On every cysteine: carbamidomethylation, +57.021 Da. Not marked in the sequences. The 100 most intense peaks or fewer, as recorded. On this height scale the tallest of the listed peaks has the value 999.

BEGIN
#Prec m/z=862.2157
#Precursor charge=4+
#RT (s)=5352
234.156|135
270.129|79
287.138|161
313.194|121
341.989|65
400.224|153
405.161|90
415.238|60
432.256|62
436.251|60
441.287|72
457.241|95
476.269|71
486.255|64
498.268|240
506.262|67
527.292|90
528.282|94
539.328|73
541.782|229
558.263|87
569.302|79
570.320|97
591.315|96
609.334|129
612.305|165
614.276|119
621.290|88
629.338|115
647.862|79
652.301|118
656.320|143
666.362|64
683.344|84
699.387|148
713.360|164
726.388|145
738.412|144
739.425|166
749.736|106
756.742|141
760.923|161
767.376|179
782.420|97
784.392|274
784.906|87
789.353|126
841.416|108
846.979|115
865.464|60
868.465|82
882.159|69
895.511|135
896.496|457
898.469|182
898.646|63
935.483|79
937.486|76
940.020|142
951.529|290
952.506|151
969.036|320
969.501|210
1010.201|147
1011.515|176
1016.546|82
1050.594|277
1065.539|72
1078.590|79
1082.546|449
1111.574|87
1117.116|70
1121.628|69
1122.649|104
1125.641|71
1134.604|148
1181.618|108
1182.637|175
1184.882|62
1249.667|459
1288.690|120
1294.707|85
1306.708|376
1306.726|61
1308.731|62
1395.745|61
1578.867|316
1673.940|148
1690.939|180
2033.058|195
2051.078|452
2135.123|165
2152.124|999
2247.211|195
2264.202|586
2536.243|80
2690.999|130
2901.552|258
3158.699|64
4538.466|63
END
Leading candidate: NTAIGAGAGALGGAVLTDGSTLGTLGGAAVGGVIGHQVGK, probability 0.98
Mods: none | Molecular formula: C147H249N45O50 | Calculated monoisotopic mass: 3444.8325 Da | Error: +0.3 ppm | Matched intensity: 48% | Protein match: Osmotically-inducible lipoprotein B (osmB, P0ADA9) | Location: 33-72 | Species: Escherichia coli | Precursor neutral mass: 3444.834 Da | Order not shown by the fragments: N1-A3, G7-A8, L11-G13, D18-G19, L22-G23, T24-L25, G27-A28, G31-V33, I34-K40
Fragment matches: 287.14 b3 | 400.22 b4 | 436.25 y15+++ | 457.24 b5 | 476.27 y10++ | 528.28 b6 | 656.32 b8 | 713.36 b9 | 738.41 y7 | 760.92 y17++ | 767.38 b10-NH3 | 784.39 b10 | 896.50 y20++ | 937.49 b12-NH3 | 940.02 y21++ | 951.53 y10 | 1011.52 b13 | 1050.59 y11 | 1065.54 b14-NH3 | 1082.55 b14 | 1121.63 y12 | 1181.62 b15 | 1182.64 y26++ | 1249.67 y14 | 1294.71 b16 | 1306.73 y15 | 1395.75 b17 | 1673.94 y19-NH3 | 1690.94 y19 | 2033.06 y23-H2O | 2051.08 y23 | 2135.12 y24-NH3 | 2152.12 y24 | 2247.21 y25-H2O | 2901.55 y34-NH3

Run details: The sample derives from Escherichia coli. Recorded for this sample: run type: fraction series; extract: tryptic digest, SCX StageTip fractionation; fraction: SCX fraction 2. Cleavage enzyme: trypsin. Which instrument? timsTOF Pro.